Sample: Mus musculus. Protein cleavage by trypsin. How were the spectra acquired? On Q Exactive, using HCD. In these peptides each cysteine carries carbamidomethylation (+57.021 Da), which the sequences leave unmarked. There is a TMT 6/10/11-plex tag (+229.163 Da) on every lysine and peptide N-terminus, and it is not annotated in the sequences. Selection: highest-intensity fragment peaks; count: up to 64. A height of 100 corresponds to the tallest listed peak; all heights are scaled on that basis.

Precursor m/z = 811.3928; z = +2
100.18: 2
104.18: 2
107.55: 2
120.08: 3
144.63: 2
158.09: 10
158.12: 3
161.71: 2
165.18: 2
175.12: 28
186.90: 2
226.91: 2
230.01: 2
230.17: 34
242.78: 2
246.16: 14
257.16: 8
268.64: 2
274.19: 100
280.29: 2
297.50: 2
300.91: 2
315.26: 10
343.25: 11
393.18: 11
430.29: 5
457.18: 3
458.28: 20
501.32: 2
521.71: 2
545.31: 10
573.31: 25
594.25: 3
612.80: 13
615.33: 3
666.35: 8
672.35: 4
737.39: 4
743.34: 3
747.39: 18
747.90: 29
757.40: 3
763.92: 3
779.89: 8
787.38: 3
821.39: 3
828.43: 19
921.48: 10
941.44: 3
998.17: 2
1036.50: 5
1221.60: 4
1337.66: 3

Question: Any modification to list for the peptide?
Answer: Modified: yes (oxidation on M4 and oxidation on M9).

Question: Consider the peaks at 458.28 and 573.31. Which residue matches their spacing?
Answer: Gap of 115.03 observed, consistent with residue mass 115.03 for aspartate (D).

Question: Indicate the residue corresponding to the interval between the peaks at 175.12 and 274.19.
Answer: The spacing comes out at 99.07. That corresponds to valine (V), residue mass 99.07.

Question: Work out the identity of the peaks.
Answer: 175.12 is y1, 274.19 is y2, 343.25 is b1, 458.28 is b2, 573.31 is b3, 821.39 is b5, 158.09 is y1-NH3, 257.16 is y2-NH3, 666.35 is y6-CH4SO, 737.39 is y7-CH4SO, 757.40 is b5-CH4SO, 828.43 is b6-CH4SO, 315.26 is a1, 430.29 is a2, 545.31 is a3, 457.18 is internal-PPM(+15.99)D, 230.17 is whole tag

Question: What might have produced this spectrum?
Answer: IDDM(+15.99)TAPPM(+15.99)DVR (confidence 99%)

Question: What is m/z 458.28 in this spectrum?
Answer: Peak at m/z 458.28, assigned b2: the first 2 residues (ID), charge 1+.

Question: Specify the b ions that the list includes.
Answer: b1, b2, b3 and b5.